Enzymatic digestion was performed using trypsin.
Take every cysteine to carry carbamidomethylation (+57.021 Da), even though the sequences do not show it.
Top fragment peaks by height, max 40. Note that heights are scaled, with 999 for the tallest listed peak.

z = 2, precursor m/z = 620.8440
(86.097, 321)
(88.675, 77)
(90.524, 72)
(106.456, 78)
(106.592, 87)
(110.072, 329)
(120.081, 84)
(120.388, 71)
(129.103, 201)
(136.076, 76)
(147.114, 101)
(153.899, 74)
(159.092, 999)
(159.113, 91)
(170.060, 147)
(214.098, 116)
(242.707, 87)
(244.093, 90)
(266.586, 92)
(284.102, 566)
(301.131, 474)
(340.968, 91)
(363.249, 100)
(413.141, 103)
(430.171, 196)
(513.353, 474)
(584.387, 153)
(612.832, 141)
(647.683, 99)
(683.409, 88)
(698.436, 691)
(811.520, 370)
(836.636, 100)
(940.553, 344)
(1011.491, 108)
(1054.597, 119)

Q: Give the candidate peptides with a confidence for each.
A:
  WNEINAPLRK (confidence 0.99)

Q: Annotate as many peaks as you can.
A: immonium L/I (86.097) | y_1-H2O (129.103) | y_1 (147.114) | immonium W (159.092) | internal NE (244.093) | b_2-NH3 (284.102) | b_2 (301.131) | b_3-NH3 (413.141) | b_3 (430.171) | y_4 (513.353) | y_5 (584.387) | y_6 (698.436) | y_7 (811.520) | y_8 (940.553) | y_9 (1054.597)

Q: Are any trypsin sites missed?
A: Yes, 1: after R9.

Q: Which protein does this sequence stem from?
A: Enoyl-[acyl-carrier-protein] reductase [NADH] FabI (fabI, O24990, Helicobacter pylori), residues 208 to 217.